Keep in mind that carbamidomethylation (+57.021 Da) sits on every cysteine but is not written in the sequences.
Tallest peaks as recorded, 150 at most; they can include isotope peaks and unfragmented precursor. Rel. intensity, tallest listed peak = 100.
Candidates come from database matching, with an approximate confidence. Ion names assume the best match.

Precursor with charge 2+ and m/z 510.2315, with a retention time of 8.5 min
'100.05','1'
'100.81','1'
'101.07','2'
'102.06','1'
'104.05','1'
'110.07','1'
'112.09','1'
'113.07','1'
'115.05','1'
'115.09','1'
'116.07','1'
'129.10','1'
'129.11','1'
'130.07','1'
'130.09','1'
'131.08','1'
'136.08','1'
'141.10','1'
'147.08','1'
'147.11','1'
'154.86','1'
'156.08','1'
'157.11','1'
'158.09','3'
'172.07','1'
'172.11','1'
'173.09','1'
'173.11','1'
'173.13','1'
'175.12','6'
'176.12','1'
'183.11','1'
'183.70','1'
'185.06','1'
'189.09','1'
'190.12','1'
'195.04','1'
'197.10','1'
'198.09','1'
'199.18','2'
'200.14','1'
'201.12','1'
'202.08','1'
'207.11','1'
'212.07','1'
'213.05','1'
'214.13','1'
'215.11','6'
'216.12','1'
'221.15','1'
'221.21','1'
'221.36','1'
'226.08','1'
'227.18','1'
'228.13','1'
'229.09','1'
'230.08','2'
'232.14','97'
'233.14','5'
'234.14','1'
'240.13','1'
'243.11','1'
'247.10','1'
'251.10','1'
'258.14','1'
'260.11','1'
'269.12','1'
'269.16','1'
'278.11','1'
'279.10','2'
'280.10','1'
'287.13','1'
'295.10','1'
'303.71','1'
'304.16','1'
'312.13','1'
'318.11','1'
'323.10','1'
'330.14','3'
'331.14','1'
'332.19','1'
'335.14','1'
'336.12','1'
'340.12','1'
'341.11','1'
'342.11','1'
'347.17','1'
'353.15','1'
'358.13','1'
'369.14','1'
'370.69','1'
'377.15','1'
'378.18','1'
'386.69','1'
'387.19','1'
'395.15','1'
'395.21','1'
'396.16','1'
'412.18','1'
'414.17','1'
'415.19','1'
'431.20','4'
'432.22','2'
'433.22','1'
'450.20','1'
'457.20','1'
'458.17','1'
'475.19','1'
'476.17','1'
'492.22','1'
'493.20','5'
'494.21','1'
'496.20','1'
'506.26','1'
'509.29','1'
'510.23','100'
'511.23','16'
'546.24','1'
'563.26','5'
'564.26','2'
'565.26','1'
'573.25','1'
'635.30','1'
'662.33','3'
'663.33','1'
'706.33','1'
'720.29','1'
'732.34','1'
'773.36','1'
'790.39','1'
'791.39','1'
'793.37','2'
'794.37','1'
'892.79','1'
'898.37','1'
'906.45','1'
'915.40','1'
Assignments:
ion	m/z
y1	175.12
y2	304.16
y3	432.22
y4	563.26
y5	662.33
y6	790.39
b2	230.08
b3	358.13
b4	457.20
y1-H2O	157.11
y1-NH3	158.09
y2-NH3	287.13
y3-NH3	415.19
y4-NH3	546.24
y6-NH3	773.36
y6-H2O^2	386.69
b2-H2O	212.07
b2-NH3	213.05
b3-H2O	340.12
b3-NH3	341.11
a2	202.08
a3	330.14
prec^2	510.23
immonium Q	101.07
immonium E	102.06
immonium M	104.05
immonium R-NH3	112.09
immonium R	129.11
y1 iso1	176.12
a3 iso1	331.14
b3-NH3 iso1	342.11
y6-H2O^2 iso1	387.19
y3 iso1	433.22
y4 iso1	564.26
y5 iso1	663.33
y6 iso1	791.39
Match: DNQVMQER
Probability correct: 0.99
PTMs: none
Molecular formula: C39H66N14O16S
Calculated mass: 1018.4502 Da
Backbone bonds with an ion: 6 of 7

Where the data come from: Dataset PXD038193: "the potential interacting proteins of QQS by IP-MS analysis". Derived from Arabidopsis thaliana. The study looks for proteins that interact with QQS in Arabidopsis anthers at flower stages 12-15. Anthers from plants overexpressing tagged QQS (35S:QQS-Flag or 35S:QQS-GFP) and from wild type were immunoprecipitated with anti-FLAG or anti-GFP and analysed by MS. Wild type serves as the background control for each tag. Conditions of this sample: material: anthers; time: flower stage 12-15; genotype: QQS overexpression (35S:QQS-Flag); extract: anti-FLAG immunoprecipitation. Proteins were proteolysed with trypsin. The spectra come from LTQ, and fragmentation was by HCD.